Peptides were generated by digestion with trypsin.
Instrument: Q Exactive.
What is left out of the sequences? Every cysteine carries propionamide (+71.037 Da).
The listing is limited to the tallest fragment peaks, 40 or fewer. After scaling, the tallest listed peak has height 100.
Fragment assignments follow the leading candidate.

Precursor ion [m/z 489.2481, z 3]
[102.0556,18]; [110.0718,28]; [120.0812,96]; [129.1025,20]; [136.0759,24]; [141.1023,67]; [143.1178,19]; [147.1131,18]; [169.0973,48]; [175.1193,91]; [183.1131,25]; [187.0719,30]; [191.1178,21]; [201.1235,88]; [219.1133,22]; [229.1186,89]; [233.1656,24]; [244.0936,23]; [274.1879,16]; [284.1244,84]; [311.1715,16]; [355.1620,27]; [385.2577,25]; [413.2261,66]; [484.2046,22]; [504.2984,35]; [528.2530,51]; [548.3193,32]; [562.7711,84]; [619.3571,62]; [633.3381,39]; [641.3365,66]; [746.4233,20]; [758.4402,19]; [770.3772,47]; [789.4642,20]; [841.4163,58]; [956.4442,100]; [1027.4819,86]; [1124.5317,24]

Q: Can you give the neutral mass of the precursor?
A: 1464.722 Da, obtained as 3 × (m/z − 1.00728).

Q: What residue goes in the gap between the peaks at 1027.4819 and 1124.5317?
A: A residue mass of 97.0528, that of proline (P), matches the observed gap of 97.0498.

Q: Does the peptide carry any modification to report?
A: No, none.

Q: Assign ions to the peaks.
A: {"175.1193": "y1 +R", "413.2261": "y3 +TH", "528.2530": "y4 +D", "641.3365": "y5 +L", "770.3772": "y6 +E", "841.4163": "y7 +A", "956.4442": "y8 +D", "1027.4819": "y9 +A", "1124.5317": "y10 +P", "562.7711": "y10^2", "229.1186": "b2 +ID", "201.1235": "a2", "141.1023": "internal PA-CO", "169.0973": "internal PA", "187.0719": "internal AD", "284.1244": "internal PAD", "355.1620": "internal PADA", "484.2046": "internal PADAE", "102.0556": "imm(E)", "110.0718": "imm(H)"}

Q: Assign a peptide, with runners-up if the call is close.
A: IDIPADAELDTHR
Chance of being right: 99%
Also possible: none

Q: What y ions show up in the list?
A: y1, y3, y4, y5, y6, y7, y8, y9 and y10.